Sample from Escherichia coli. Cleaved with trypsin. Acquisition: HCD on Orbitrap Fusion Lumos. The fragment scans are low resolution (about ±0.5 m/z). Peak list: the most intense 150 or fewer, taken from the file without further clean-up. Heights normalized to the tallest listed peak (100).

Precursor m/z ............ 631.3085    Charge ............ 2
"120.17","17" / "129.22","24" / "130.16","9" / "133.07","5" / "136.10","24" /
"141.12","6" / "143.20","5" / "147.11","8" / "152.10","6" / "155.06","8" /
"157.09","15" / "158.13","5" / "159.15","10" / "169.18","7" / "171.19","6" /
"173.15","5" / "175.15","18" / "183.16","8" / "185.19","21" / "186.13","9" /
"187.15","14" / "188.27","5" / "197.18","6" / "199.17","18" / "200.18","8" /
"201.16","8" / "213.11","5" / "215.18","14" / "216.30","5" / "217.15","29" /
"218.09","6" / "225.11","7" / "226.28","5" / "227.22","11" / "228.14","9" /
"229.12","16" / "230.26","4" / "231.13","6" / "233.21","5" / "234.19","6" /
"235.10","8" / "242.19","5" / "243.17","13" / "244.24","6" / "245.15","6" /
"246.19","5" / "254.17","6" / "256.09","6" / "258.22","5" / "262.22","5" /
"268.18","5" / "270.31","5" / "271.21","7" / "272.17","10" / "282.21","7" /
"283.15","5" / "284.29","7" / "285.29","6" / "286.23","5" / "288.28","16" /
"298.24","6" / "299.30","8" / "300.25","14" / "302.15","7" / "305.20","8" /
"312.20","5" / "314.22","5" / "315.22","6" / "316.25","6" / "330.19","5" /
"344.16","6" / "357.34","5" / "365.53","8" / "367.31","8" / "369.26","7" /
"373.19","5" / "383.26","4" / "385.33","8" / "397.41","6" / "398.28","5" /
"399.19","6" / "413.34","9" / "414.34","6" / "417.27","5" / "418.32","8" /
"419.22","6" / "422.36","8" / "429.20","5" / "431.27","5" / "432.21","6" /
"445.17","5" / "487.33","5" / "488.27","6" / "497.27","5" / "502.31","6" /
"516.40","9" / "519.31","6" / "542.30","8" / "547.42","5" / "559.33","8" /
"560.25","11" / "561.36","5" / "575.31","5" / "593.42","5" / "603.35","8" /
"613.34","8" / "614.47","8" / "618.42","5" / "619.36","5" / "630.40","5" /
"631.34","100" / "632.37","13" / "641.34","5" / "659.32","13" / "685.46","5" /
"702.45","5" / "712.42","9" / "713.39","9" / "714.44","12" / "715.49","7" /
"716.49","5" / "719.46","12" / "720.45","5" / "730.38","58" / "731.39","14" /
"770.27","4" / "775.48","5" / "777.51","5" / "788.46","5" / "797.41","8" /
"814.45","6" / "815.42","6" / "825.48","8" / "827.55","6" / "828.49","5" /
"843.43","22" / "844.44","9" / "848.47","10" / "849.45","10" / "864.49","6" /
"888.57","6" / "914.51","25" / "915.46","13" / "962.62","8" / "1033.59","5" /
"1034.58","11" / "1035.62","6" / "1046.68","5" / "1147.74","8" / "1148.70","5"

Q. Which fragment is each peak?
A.
b7	730.38
y2-H2O	217.15
b9	914.51
Imm-Y	136.10
b8	843.43
b7 M+1	731.39
b9 M+1	915.46
b6	659.32
b5	560.25
b8 M+1	844.44
y2	235.10
b5-H2O	542.30
y6	603.35
b2	225.11
b3	282.21
a2	197.18
a3	254.17
y4	419.22
b4	445.17
b6-H2O	641.34
a4	417.27
y7	702.45
b5 M+1	561.36

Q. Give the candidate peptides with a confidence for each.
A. SHGYDVAIALES (99%)

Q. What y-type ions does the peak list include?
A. y2, y4, y6 and y7.

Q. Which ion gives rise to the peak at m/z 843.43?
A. The m/z 843.43 peak is b8, meaning the first 8 residues (SHGYDVAI), charge 1+.